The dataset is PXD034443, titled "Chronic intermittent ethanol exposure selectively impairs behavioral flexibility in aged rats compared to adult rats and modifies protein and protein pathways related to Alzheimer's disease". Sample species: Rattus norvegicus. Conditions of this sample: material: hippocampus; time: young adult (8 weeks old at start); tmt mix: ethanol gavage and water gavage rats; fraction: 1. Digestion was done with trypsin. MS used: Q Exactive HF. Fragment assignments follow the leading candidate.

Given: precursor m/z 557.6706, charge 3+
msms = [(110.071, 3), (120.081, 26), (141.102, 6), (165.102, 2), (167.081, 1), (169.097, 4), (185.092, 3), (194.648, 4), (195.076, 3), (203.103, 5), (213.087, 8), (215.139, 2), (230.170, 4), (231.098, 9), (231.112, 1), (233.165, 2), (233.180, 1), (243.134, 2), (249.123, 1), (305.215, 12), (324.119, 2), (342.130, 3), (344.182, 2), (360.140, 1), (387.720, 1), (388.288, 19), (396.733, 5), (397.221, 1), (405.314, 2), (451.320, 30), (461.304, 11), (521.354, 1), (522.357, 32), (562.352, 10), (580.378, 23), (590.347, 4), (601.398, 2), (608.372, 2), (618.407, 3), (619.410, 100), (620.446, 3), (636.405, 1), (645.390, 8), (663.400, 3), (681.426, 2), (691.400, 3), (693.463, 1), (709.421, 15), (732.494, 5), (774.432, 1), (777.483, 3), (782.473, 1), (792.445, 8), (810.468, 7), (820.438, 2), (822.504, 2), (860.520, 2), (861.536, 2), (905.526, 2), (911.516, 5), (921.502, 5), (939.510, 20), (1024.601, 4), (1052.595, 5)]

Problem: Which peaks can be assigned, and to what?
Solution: 451.32 = y(1) +K[+304.2071], 522.36 = y(2) +A, 619.41 = y(3) +P, 732.49 = y(4) +L, 861.54 = y(5) +E, 580.38 = b(2) +FK[+304.2071], 709.42 = b(3) +E, 810.47 = b(4) +T, 939.51 = b(5) +E, 1052.60 = b(6) +L, 601.40 = y(3)-H2O, 396.73 = b(4)-H2O 2+, 397.22 = b(4)-NH3 2+, 921.50 = b(5)-H2O, 681.43 = a(3), 782.47 = a(4), 911.52 = a(5), 1024.60 = a(6), 141.10 = internal PA-CO, 169.10 = internal PA, 203.10 = internal ET-CO, 213.09 = internal ET-H2O, 215.14 = internal EL-CO, 231.10 = internal ET, 243.13 = internal EL, 342.13 = internal ETE-H2O, 344.18 = internal TEL, 360.14 = internal ETE, 562.35 = internal K[+304.2071]E, 645.39 = internal K[+304.2071]ET-H2O, 663.40 = internal K[+304.2071]ET, 792.45 = internal K[+304.2071]ETE, 120.08 = imm. F, 305.22 = tag ion

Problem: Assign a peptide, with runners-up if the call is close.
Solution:
1. FK[+304.2071]ETELPAK[+304.2071] (0.99)

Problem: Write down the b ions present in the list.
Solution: b2, b3, b4, b5 and b6.